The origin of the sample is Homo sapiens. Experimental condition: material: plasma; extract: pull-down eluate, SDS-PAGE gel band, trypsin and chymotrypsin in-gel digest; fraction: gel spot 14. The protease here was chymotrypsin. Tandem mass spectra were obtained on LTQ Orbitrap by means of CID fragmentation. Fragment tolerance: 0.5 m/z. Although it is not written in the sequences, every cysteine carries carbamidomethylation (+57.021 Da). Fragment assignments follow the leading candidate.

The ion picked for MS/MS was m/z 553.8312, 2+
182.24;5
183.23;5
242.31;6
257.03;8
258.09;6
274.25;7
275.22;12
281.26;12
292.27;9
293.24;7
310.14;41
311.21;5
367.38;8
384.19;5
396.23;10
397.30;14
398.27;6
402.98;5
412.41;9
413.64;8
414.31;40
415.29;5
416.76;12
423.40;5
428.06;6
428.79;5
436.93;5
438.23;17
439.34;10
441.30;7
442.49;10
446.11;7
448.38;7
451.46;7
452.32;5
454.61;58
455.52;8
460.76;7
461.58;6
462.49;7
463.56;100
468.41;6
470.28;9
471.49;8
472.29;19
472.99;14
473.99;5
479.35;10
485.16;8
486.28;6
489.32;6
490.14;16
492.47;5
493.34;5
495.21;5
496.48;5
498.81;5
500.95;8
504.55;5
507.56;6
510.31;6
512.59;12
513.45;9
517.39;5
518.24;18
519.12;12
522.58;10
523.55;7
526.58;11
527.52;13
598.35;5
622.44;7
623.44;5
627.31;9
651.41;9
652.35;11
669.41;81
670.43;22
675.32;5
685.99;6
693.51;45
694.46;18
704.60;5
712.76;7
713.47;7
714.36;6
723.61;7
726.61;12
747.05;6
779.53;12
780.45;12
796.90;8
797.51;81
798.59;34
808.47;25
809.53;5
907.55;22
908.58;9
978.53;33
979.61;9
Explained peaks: b(3)-H2O = 281.26, y(2)-H2O = 292.27, y(2) = 310.14, b(4)-H2O = 396.23, b(4)-NH3 = 397.30, b(4) = 414.31, b(4) isotope = 415.29, y(3) = 438.23, y(8) 2+ = 454.61, b(9) 2+ = 463.56, b(5) = 485.16, y(5) = 622.44, b(7)-H2O = 651.41, b(7)-NH3 = 652.35, b(7) = 669.41, b(7) isotope = 670.43, y(6) = 693.51, y(6) isotope = 694.46, b(8)-H2O = 779.53, b(8) = 797.51, b(8) isotope = 798.59, y(7) = 808.47, y(7) isotope = 809.53, y(8) = 907.55, y(9) = 978.53, y(9) isotope = 979.61
Candidates: {"KAVDAALKKY": 0.99}
Modifications: none | Formula: C51H87N13O14 | Mass error: -1.5 ppm | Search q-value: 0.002 | Taxon: Homo sapiens | Residues whose order the peaks leave open: A6-L7